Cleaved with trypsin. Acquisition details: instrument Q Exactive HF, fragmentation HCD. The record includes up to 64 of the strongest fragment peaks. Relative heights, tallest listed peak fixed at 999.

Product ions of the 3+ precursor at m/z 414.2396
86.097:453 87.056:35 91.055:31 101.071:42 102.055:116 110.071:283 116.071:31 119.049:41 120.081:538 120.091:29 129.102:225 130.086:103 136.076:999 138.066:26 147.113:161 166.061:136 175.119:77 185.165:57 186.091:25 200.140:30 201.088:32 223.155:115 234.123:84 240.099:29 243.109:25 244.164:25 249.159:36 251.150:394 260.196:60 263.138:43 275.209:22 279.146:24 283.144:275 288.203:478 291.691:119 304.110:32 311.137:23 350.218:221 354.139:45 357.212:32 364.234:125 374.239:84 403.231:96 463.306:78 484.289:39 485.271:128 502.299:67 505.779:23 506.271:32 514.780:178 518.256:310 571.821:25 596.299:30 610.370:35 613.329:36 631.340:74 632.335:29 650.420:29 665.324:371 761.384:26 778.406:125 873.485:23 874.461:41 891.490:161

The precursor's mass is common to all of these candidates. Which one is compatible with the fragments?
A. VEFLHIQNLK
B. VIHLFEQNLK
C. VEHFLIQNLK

Which one? B, VIHLFEQNLK. Matched ions (b and y): 4 for A, 11 for B and 4 for C.

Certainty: fairly confident
Close rivals: VIHIFEQNLK - doubtful
Peak labels (best match): y(1) (147.113), y(2) (260.196), y(3) (374.239), y(4) (502.299), y(5) (631.340), y(6) (778.406), y(7) (891.490), y(8) 2+ (514.780), b(3) (350.218), b(4) (463.306), b(5) (610.370), y(1)-H2O (129.102), y(1)-NH3 (130.086), y(3)-NH3 (357.212), y(4)-H2O (484.289), y(4)-NH3 (485.271), y(5)-H2O (613.329), y(6)-NH3 (761.384), y(7)-H2O (873.485), y(7)-NH3 (874.461), y(8)-NH3 2+ (506.271), a(2) (185.165), IHL internal (364.234), LFEQ internal (518.256), Imm-L/I (86.097), Imm-N (87.056), Imm-Q (101.071), Imm-E (102.055), Imm-H (110.071), Imm-F (120.081)